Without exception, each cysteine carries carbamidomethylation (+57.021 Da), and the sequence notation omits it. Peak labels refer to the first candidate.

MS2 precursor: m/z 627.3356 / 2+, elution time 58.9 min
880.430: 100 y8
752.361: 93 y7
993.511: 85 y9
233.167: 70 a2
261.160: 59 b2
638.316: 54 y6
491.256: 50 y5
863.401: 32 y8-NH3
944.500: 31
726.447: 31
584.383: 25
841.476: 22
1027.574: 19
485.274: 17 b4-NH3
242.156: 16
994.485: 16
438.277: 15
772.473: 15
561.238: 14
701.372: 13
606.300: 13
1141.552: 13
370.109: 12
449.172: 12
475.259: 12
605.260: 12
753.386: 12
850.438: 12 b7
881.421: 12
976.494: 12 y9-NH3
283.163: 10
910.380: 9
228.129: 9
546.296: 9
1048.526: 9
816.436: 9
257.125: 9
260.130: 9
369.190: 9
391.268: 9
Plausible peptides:
- LFLQNFSASAR (99%)
Mods: none
Precursor mass error: +0.2 ppm
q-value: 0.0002
Neutral mass: 1252.657 Da
Residues whose order the peaks leave open: L1-F2, A8-R11

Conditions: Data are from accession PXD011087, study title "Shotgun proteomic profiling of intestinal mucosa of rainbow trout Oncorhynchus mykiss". Material from Oncorhynchus mykiss was analysed. Sample conditions: material: posterior intestinal mucosa; treatment: mock exposure (sterile tryptic soya broth); time: 3 days post exposure; extract: FASP tryptic digest. Proteolytic enzyme: trypsin. MS instrument: TripleTOF 5600.